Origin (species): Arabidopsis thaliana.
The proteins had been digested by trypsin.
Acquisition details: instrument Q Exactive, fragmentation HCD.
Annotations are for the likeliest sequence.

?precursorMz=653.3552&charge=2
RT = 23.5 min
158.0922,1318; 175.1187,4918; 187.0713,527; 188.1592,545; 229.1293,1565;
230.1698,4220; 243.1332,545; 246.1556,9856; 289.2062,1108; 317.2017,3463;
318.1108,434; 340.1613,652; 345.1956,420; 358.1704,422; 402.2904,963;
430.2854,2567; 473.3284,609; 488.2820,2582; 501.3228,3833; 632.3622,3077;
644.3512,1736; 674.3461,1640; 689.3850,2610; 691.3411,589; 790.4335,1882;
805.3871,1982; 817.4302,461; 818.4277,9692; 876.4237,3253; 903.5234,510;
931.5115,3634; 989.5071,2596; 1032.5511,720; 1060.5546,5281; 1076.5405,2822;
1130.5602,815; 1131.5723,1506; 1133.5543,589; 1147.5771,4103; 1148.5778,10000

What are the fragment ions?
175.12 = y1 | 246.16 = y2 | 488.28 = y4 | 674.35 = y6 | 805.39 = y7 | 876.42 = y8 | 989.51 = y9 | 317.20 = b1 | 430.29 = b2 | 501.32 = b3 | 632.36 = b4 | 689.39 = b5 | 818.43 = b6 | 931.51 = b7 | 1060.55 = b8 | 158.09 = y1-NH3 | 229.13 = y2-NH3 | 358.17 = y3-NH3 | 289.21 = a1 | 402.29 = a2 | 473.33 = a3 | 790.43 = a6 | 644.35 = p-H2O++ | 187.07 = internal GE | 243.13 = internal EL | 318.11 = internal MGE | 230.17 = cleaved tag

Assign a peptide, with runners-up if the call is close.
(tmt)-SLAMGELEAR (confident)

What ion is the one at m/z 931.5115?
The peak at m/z 931.5115 comes from b7, that is, the first 7 residues (SLAMGEL), charge 1+.